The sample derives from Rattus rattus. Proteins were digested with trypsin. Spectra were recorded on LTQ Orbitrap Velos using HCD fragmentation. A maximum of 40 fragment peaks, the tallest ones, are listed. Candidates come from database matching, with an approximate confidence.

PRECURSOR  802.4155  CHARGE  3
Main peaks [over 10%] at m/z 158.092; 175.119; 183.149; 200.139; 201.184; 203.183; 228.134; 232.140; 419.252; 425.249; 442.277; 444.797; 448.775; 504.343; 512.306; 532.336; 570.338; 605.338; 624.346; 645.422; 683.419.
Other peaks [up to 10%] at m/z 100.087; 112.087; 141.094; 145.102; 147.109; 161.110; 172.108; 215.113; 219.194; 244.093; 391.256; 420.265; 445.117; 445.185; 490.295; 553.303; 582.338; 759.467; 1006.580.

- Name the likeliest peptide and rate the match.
  [iTRAQ8plex]-NIINEEDADTM[Oxidation]RLQPIGR, probability 0.99

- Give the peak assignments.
  419.252,b1
442.277,y4
175.119,y1
532.336,b2
200.139,int. IN-CO
683.419,y6
504.343,a2
228.134,int. IN
232.140,y2
645.422,b3
425.249,y4-NH3
158.092,y1-NH3
570.338,y5
420.265,y7++
112.087,Imm-R-NH3
244.093,int. NE
759.467,b4
391.256,a1
553.303,y5-NH3
215.113,y2-NH3

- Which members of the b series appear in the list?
  b1, b2, b3 and b4.

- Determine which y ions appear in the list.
  y1, y2, y4, y5, y6 and y7.

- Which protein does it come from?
  Remodeling and spacing factor 1 (Rsf1, D3ZGQ8, Rattus norvegicus), residues 143 to 160 (other genes whose proteins hold it: 1).

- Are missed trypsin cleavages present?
  Yes, 1; the enzyme did not cut after R12.